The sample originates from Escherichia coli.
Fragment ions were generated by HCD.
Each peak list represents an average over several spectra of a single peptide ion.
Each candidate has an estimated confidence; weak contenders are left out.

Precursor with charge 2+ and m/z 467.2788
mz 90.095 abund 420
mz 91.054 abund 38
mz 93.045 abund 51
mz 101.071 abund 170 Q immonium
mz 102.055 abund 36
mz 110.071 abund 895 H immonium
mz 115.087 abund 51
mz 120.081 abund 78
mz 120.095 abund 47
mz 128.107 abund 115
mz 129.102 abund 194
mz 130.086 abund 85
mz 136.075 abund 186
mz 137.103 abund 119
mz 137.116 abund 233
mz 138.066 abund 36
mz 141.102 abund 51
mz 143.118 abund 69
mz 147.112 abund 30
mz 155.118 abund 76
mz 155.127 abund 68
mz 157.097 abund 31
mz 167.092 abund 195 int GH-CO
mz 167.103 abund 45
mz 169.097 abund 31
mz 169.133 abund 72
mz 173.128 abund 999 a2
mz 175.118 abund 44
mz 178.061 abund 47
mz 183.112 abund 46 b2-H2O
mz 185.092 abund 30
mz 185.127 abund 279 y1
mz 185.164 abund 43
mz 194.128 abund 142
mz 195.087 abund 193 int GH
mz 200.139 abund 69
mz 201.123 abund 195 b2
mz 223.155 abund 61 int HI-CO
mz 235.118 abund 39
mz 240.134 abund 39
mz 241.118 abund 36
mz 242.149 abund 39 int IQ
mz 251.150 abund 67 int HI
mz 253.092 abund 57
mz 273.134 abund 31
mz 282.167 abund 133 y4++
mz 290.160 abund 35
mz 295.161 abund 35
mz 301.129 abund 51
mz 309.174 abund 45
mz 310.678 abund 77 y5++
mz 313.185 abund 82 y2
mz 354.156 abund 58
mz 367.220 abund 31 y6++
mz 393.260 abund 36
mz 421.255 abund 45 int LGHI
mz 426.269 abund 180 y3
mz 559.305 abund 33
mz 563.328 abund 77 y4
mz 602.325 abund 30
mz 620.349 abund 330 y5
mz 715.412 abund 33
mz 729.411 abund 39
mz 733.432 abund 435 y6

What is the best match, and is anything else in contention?
TVLGHIQR[Label:13C(6)15N(4)] (confidence 0.99)

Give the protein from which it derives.
ATP-dependent 6-phosphofructokinase isozyme 1 (pfkA, P0A796), residues 246 to 253.

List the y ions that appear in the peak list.
y1, y2, y3, y4, y5 and y6.